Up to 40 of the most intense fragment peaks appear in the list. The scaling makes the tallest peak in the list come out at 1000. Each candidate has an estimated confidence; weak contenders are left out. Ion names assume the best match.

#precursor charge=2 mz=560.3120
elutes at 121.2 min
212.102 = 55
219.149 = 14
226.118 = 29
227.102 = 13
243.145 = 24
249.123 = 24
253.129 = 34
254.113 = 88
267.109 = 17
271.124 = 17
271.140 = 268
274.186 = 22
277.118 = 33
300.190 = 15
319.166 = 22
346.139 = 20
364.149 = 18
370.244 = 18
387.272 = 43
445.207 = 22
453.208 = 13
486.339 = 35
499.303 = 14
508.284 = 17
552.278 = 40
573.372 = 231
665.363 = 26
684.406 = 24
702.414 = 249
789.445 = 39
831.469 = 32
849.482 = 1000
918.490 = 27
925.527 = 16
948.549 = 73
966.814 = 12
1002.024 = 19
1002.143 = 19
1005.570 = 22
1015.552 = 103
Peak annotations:
243.145	a3+
249.123	internal FE-CO
253.129	b3-H2O+
254.113	b3-NH3+
271.140	b3+
274.186	y2+
277.118	internal FE
300.190	internal SVL
346.139	internal FES-H2O
364.149	internal FES
370.244	y3-NH3+
387.272	y3+
486.339	y4+
573.372	y5+
684.406	y6-H2O+
702.414	y6+
831.469	y7-H2O+
849.482	y7+
948.549	y8+
1005.570	y9+
Best hit: NGVFESVLVR
Certainty: 0.99
Chemical formula: C50H82N14O15
Calculated mass: 1118.6084 Da
Mass error: +0.9 ppm
Intensity explained: 81%
Protein: UDP-N-acetylglucosamine 2-epimerase, putative (CT2095, Q8KAR1)
Species: Chlorobaculum tepidum
Order not fixed by the main ion series: V9-R10

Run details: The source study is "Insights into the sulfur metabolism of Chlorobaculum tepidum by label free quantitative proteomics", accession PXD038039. Material from Chlorobaculum tepidum TLS was analysed. Sample conditions: material: whole cell lysate; time: 20 hours post incubation. Protease used: trypsin. Fragmented by HCD.